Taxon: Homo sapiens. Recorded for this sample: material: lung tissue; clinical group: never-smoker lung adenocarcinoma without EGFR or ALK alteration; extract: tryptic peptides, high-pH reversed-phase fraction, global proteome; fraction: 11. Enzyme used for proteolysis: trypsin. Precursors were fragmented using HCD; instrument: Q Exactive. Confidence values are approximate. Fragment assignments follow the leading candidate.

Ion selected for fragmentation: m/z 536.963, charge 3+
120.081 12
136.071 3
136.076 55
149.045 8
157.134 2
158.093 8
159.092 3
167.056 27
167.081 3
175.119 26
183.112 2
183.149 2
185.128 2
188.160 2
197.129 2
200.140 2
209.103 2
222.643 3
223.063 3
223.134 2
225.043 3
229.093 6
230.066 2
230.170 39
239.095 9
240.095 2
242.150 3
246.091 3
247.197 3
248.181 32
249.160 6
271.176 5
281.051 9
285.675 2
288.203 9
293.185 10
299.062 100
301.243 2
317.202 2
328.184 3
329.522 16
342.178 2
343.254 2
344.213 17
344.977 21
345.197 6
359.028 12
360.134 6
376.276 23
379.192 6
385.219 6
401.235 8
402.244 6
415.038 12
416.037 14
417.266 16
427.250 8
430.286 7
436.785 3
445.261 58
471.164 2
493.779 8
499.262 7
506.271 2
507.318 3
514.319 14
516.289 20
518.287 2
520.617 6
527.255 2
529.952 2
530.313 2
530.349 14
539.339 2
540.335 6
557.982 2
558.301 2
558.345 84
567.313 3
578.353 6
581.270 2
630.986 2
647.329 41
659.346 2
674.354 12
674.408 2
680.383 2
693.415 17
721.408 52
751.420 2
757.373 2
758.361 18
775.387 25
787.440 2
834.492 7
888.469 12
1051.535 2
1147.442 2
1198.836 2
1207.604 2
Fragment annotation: 175.119 (y1 +R), 288.203 (y2 +L), 402.244 (y3 +N), 516.289 (y4 +N), 647.329 (y5 +M), 775.387 (y6 +Q), 888.469 (y7 +L), 1051.535 (y8 +Y), 344.213 (b1 +[+229.1629]-N), 445.261 (b2 +T), 558.345 (b3 +L), 721.408 (b4 +Y), 834.492 (b5 +L), 158.093 (y1-NH3), 271.176 (y2-NH3), 385.219 (y3-NH3), 499.262 (y4-NH3), 758.361 (y6-NH3), 427.250 (b2-H2O), 540.335 (b3-H2O), 417.266 (a2), 530.349 (a3), 693.415 (a4), 229.093 (int. NN), 242.150 (int. LQ), 246.091 (int. MN), 342.178 (int. NNL), 360.134 (int. MNN), 136.076 (Y immonium), 230.170 (tag ion)
Leading candidate: [+229.1629]-NTLYLQMNNLR
Assignment confidence: near certain, 99%
Alternatives: n/a
Modifications: a TMT 6/10/11-plex tag on the N-terminus | Molecular formula: C67[13C]4H118N19[15N]O20S | Calculated monoisotopic mass: 1607.8657 Da | Bond coverage: 10 of 10 | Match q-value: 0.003 | Protein: Probable non-functional immunoglobulin heavy variable 3-38 (IGHV3-38, A0A0C4DH36) | Location: 94-104 | Stretches of unproven order: none